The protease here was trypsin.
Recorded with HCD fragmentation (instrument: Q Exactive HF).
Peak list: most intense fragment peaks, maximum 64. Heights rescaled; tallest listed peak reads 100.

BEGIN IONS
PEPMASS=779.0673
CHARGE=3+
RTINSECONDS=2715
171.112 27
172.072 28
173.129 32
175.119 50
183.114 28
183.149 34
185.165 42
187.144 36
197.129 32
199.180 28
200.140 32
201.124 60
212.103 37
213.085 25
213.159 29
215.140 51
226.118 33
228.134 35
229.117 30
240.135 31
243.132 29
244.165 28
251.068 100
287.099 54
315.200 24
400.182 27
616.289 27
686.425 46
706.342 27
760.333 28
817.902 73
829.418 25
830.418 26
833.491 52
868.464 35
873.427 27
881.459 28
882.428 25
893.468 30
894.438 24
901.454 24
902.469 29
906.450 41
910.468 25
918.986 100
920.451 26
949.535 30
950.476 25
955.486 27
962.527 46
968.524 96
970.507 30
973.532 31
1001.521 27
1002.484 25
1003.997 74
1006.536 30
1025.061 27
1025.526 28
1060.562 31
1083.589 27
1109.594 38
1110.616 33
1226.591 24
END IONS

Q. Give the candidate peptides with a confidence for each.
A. DGNLVTSRGPGTAFEFGIELVR
Assignment confidence: strong, 90%
Competing matches: none close

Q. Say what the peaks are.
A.
175.119 y1+
315.200 y5++
686.425 y6+
833.491 y7+
962.527 y8+
1109.594 y9+
868.464 y16++
918.986 y17++
968.524 y18++
1025.061 y19++
287.099 b3+
400.182 b4+
1226.591 b13+
910.468 b18++
882.428 b9-H2O+
901.454 b18-H2O++
212.103 internal GPG

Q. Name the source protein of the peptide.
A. DJ-1/PfpI domain-containing protein (pdam_00011130, A0A3M6U420, Pocillopora damicornis), residues 204 to 225; number of other genes with the same peptide: 1.